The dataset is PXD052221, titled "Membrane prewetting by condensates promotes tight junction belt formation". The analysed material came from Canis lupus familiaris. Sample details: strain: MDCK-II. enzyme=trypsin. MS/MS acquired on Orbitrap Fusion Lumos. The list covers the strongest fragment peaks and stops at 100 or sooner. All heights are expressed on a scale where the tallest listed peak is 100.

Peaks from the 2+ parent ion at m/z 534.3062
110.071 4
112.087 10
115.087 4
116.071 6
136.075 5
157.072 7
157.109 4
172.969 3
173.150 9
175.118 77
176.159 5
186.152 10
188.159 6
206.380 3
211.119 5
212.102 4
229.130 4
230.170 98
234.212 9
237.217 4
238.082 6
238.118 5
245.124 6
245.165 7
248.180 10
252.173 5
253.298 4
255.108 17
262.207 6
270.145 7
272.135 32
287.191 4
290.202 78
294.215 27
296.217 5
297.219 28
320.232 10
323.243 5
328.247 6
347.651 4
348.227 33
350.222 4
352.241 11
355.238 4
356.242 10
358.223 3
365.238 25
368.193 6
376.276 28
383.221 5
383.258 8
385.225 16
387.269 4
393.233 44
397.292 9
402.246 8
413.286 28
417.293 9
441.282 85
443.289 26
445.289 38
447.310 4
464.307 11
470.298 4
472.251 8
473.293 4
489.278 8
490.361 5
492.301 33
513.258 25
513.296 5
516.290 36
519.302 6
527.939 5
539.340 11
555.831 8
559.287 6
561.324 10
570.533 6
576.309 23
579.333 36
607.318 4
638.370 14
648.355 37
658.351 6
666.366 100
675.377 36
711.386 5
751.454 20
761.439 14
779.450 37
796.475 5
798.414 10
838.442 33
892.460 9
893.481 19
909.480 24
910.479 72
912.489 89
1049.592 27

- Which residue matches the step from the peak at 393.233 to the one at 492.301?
  The two peaks differ by 99.068; this matches valine (V), residue mass 99.068.

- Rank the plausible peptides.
  1) [TMT6plex]-YVSSLNR [99%]

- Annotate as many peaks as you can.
  imm. R-NH3 112.087, imm. Y 136.075, y1-H2O+ 157.109, y1+ 175.118, tag ion 230.170, y2-NH3+ 272.135, a1+ 365.238, b1+ 393.233, y3+ 402.246, a2+ 464.307, y4-NH3+ 472.251, y4+ 489.278, b2+ 492.301, y5-NH3+ 559.287, b3-H2O+ 561.324, y5+ 576.309, b3+ 579.333, a4+ 638.370, b4-H2O+ 648.355, y6-NH3+ 658.351, b4+ 666.366, y6+ 675.377, a5+ 751.454, b5-H2O+ 761.439, b5+ 779.450

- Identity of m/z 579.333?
  Peak at m/z 579.333, assigned b3+: the first 3 residues (YVS), charge 1+.

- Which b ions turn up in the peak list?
  b1, b2, b3, b4 and b5.

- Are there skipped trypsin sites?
  The peptide contains none.